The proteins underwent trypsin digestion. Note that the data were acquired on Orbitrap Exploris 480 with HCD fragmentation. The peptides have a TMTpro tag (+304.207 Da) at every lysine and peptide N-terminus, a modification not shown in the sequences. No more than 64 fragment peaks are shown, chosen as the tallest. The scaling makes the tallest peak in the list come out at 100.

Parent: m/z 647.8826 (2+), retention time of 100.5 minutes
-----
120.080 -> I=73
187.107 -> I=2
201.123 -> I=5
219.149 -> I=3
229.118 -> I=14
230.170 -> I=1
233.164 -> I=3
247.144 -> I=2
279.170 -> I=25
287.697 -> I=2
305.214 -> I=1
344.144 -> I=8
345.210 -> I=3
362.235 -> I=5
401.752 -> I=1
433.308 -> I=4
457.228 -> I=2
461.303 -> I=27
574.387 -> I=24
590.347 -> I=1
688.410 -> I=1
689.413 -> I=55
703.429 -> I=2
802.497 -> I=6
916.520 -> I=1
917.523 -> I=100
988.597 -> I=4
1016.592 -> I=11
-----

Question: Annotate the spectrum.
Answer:
  279.17 y2 +FL
  362.24 b1 +G
  461.30 b2 +V
  574.39 b3 +I
  689.41 b4 +D
  802.50 b5 +L
  917.52 b6 +D
  1016.59 b7 +V
  433.31 a2
  988.60 a7
  201.12 int. ID-CO
  219.15 int. VF-CO
  229.12 int. ID
  247.14 int. VF
  344.14 int. DLD
  457.23 int. IDLD
  120.08 imm F
  305.21 whole tag

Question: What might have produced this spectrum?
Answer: GVIDLDVFL (0.99)

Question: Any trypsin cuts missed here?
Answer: Zero.

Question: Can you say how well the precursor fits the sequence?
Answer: Theoretical m/z = 647.8825, thus error = +0.1 ppm.

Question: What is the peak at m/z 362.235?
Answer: The signal at m/z 362.235 is annotated b1: the first residue (G), charge 1+.

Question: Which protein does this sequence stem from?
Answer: Tumor susceptibility gene 101 protein (TSG101, Q99816), residues 352 to 360.